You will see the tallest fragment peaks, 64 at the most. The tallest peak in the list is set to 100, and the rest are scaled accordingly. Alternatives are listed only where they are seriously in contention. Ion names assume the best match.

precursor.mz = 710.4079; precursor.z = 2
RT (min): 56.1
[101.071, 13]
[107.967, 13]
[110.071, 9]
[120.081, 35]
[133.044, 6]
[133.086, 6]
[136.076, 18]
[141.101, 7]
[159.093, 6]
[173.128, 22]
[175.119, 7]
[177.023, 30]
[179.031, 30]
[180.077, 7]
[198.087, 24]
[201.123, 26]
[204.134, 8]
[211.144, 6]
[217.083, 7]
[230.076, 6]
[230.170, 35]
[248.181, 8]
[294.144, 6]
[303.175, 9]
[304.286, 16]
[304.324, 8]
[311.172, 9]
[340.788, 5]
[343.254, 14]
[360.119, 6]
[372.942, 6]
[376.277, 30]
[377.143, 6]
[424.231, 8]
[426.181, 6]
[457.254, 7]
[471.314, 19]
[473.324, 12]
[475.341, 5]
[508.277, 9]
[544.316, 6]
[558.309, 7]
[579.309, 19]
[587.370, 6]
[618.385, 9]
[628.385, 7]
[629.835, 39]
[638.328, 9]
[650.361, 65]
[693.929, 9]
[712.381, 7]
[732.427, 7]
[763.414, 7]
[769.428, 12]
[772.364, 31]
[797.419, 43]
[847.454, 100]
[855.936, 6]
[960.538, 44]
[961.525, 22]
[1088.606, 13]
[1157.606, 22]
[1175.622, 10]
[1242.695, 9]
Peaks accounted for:
- b_1, 343.254
- b_2, 471.314
- b_3, 618.385
- b_4, 732.427
- b_5, 847.454
- b_6, 960.538
- b_7, 1088.606
- b_8, 1175.622
- b_8-H2O, 1157.606
- Imm-Q, 101.071
- Imm-F, 120.081
- tag ion, 230.170
Potential peptides:
- [TMT6plex]-IQFNDLQSLL: almost certain, 99%
Modifications: a TMT 6/10/11-plex tag on the N-terminus
Theoretical neutral mass: 1418.7972 Da
Mass error: +2.8 ppm
Measured neutral mass: 1418.801 Da
Order not fixed by the main ion series: none

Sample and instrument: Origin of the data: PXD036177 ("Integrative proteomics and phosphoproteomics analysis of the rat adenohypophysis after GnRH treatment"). The sample derives from Rattus norvegicus. Recorded for this sample: material: adenohypophysis; multiplexed conditions: negative control and GnRH (gonadorelin) treated. Cleaved with trypsin. Acquisition: HCD on Q Exactive HF.